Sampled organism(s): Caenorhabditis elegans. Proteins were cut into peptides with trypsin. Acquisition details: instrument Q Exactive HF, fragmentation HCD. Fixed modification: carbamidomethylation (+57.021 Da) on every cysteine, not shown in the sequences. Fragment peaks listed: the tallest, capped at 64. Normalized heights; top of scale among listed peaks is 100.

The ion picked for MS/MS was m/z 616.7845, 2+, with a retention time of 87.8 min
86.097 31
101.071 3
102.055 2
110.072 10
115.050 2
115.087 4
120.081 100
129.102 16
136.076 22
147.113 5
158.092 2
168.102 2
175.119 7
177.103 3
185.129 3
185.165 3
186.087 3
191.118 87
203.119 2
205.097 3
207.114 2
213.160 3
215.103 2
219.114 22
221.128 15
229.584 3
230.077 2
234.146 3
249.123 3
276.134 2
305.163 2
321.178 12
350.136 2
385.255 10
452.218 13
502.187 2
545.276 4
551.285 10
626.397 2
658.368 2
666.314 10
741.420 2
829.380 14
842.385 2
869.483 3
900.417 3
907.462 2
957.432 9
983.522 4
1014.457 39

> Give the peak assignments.
ion	m/z
y1 +K	147.113
y2 +S	234.146
y3 +S	321.178
y4 +M	452.218
y5 +V	551.285
y6 +D	666.314
y7 +Y	829.380
y8 +A	900.417
y9 +G	957.432
y10 +G	1014.457
b2 +AF	219.114
b3 +G	276.134
y1-18	129.102
a2	191.118
int(GG)	115.050
int(FG-28)	177.103
int(GGA)	186.087
int(FG)	205.097
int(DV)	215.103
int(AYD)	350.136
imm. F	120.081
imm. Y	136.076

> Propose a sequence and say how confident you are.
  AFGGAYDVMSSK | 0.99

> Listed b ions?
b2 and b3.